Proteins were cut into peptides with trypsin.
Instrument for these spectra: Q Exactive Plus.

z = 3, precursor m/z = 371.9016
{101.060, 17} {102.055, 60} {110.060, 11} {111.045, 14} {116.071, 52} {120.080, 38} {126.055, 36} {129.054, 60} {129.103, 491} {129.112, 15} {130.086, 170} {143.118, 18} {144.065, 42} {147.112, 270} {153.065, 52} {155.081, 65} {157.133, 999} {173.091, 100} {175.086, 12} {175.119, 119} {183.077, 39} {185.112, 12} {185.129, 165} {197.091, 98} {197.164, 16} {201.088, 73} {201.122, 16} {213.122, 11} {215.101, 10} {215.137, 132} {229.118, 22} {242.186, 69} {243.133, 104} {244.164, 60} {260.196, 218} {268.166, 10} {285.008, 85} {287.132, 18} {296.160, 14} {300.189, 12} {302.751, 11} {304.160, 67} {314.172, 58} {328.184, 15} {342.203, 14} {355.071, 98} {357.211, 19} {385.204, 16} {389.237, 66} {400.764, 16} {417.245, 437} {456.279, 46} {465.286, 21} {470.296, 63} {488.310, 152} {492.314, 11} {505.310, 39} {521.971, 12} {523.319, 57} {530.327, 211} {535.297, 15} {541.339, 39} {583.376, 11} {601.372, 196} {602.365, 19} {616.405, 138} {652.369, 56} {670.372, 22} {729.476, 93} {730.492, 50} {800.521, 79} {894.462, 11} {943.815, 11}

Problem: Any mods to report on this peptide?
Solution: Negative.

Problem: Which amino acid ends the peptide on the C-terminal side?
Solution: K, that is, lysine.

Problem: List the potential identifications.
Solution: ALEALKVELK
ID confidence: 99%

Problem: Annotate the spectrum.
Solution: E immonium (102.055) | y1-H2O (129.103) | y1-NH3 (130.086) | y1 (147.112) | a2 (157.133) | int(EA-CO) (173.091) | int(EA-H2O) (183.077) | b2 (185.129) | int(EA) (201.088) | int(VE-CO) (201.122) | int(LE-CO) (215.137) | int(VE) (229.118) | y2-H2O (242.186) | int(LE) (243.133) | y2 (260.196) | b3-H2O (296.160) | y5-NH3²⁺ (300.189) | b3 (314.172) | int(VEL) (342.203) | a4 (357.211) | b4 (385.204) | y3 (389.237) | y7²⁺ (400.764) | y8-H2O²⁺ (456.279) | y8²⁺ (465.286) | y4-H2O (470.296) | y4 (488.310) | y5 (616.405) | y6 (729.476) | y7 (800.521)